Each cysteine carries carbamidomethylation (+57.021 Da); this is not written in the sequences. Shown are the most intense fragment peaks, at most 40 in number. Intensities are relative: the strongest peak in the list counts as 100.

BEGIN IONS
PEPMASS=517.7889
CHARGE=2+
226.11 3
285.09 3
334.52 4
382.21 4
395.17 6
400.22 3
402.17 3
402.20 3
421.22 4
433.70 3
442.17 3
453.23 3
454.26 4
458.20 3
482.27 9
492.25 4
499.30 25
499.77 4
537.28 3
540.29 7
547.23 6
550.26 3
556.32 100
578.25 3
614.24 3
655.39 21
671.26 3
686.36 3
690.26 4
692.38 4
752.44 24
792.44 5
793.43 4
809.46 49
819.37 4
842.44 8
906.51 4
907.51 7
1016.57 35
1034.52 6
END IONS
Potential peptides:
- QPGPVGPAGVR (confidence 99%)
PTMs: none
Mass error: -3.5 ppm
From protein: Collagen alpha-2(I) chain (Col1a2, Q01149)
Cleavage: one end was not made by the enzyme
Annotation: 482.27 [y5-17] | 499.30 [y5] | 556.32 [y6] | 655.39 [y7] | 686.36 [b8-18] | 752.44 [y8] | 792.44 [y9-17] | 809.46 [y9] | 906.51 [y10]

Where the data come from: The sample was taken from Mus musculus. Sample conditions: material: sperm from caudal epididymis; time: 8 weeks old; multiplexed genotypes: Tmem232 knockout and wild type. The digestion used trypsin. Spectra were acquired on timsTOF Pro. The peak lists were processed by MaxQuant, which moves fragments of known charge to their 1+ m/z.